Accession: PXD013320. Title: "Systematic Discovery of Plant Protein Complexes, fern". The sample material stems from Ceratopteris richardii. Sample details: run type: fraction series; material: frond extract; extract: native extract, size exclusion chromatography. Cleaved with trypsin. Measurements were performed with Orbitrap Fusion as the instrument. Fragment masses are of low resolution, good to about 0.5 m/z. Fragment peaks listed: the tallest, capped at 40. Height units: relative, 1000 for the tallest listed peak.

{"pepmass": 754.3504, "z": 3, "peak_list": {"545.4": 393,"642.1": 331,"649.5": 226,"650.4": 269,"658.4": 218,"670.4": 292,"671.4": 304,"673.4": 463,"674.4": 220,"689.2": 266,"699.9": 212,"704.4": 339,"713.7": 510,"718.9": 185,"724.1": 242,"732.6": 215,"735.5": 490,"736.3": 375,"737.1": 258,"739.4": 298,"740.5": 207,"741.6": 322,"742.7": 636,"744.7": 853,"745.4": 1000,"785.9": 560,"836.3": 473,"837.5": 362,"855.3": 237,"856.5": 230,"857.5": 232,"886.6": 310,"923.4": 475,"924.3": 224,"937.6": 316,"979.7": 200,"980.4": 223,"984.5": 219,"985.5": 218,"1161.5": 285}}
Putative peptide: APASISDPSYGDYTYQELQR
Match confidence: very likely
Next best: none close
Theoretical neutral mass: 2260.0284 Da | Error: +0.4 ppm | Intensity explained: 32% | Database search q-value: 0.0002
Interpreted peaks:
ion	m/z
y4	545.4
y5	673.4
y6	836.3
y7	937.6
b8	739.4
b12	1161.5
b14^2	713.7
b17^2	923.4
b14-18^2	704.4
b15-18^2	785.9
y5 13C	674.4